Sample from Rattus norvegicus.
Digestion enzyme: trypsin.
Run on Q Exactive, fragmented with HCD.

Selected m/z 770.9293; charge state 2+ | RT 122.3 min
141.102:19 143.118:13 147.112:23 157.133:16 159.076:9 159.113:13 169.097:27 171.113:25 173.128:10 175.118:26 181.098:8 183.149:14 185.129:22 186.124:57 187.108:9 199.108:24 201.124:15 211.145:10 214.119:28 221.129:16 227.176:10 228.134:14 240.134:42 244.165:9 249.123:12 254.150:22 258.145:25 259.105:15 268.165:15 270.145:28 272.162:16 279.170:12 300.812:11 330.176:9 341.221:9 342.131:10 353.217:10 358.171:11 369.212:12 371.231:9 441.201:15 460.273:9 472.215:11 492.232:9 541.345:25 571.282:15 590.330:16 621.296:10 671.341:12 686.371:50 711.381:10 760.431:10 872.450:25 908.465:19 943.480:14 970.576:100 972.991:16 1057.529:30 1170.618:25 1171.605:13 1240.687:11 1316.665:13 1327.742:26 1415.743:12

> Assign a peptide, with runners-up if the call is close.
NVSGNVPLAVC(cam)GLLK, probability 0.99

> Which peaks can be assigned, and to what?
147.112 [y(1)]; 590.330 [y(5)]; 760.431 [y(7)]; 970.576 [y(9)]; 1240.687 [y(12)]; 1327.742 [y(13)]; 214.119 [b(2)]; 358.171 [b(4)]; 472.215 [b(5)]; 571.282 [b(6)]; 186.124 [a(2)]; 330.176 [a(4)]; 259.105 [int(SGN)]
Likely co-fragmented peptide: TPAVEGLTEVEEEELRAELAK (3+), giving 199.108 [b(2)]; 270.145 [b(3)]; 369.212 [b(4)]; 460.273 [y(4)]; 1316.665 [y(11)]; 1415.743 [y(12)]